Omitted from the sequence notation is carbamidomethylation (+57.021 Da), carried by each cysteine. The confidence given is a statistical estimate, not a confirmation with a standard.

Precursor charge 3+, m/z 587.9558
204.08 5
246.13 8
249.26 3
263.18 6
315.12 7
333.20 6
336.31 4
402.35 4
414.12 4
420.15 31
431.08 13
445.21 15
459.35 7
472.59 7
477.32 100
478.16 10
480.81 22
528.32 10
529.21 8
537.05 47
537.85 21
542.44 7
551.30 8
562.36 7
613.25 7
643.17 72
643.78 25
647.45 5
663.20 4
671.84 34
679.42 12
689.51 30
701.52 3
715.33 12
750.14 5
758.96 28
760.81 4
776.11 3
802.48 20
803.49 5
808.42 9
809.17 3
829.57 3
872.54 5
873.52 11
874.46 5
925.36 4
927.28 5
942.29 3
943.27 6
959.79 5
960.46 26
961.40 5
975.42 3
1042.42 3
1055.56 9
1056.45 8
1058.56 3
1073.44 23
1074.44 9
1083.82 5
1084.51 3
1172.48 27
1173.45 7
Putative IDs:
* NMDGNM(+15.99)PLALVIGSEGK (prob. 98%)
Modified residues: oxidation on M6; Monoisotopic mass: 1760.8437 Da; Matched intensity: 76%; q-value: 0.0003; Protein match: Putative TrmH family tRNA/rRNA methyltransferase YacO (yacO, Q06753); Position in protein: 186-202; Species: Bacillus subtilis; Measured neutral mass: 1760.846 Da; Order taken from the database: N1-M2, G4-M6
Matched peaks: 477.32 (y5), 643.17 (b12++), 537.05 (b10++), 671.84 (b13++), 420.15 (y4), 689.51 (y7), 758.96 (y15++), 1172.48 (b11), 960.46 (b9), 1073.44 (b10), 480.81 (b9++), 802.48 (y8), 445.21 (b8++), 679.42 (b6), 715.33 (b14++), 873.52 (y9), 478.16 (y5 isotope), 528.32 (b10-H2O++), 1074.44 (b10 isotope), 808.42 (b16++), 1055.56 (b10-H2O), 246.13 (b2), 315.12 (y3-H2O), 542.44 (y11++), 1173.45 (b11 isotope), 803.49 (y8 isotope), 961.40 (b9 isotope), 1083.82 (y11), 874.46 (y9 isotope), 204.08 (y2), 701.52 (y14++), 776.11 (b7)

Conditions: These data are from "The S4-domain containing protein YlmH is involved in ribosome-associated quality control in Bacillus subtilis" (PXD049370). The material is from Bacillus subtilis subsp. subtilis str. 168. Experimental condition: strain: 168; material: cells; medium: LB; extract: anti-FLAG affinity pull-down, in-gel tryptic digest. The protease here was trypsin. Instrument for these spectra: Q Exactive Plus. MS2 resolution: low (0.5 m/z tolerance).